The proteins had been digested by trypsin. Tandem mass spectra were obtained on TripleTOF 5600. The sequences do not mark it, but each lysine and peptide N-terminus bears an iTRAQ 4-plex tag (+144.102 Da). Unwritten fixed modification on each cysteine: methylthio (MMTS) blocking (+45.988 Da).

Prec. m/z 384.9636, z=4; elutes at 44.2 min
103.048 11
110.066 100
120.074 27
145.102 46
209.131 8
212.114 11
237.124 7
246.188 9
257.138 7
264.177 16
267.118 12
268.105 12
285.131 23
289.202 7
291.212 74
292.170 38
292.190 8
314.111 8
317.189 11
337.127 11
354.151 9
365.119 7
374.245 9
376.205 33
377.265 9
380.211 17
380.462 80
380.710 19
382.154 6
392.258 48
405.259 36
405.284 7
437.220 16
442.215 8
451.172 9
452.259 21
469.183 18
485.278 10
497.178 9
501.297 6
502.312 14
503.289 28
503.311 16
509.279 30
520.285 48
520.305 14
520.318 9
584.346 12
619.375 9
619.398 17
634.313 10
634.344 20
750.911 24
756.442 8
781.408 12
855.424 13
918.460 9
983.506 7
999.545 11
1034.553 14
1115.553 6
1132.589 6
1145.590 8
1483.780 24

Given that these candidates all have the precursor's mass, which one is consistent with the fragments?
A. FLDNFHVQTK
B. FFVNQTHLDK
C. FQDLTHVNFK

Select A (FLDNFHVQTK).

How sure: near certain, 99%
Assigned peaks: 257.14 internal-FH-CO, 264.18 a1, 285.13 internal-FH, 291.21 y1, 374.25 y2-H2O, 377.27 a2, 380.46 prec-H2O++++, 380.71 prec-NH3++++, 392.26 y2, 405.26 b2, 452.26 y6++, 502.31 y3-H2O, 503.29 y3-NH3, 509.28 y7++, 520.29 b3, 520.32 y3, 619.40 y4, 634.34 b4, 756.44 y5, 781.41 b5, 918.46 b6, 999.55 y7-H2O, 1115.55 y8-NH3, 1132.59 y8, 1145.59 b8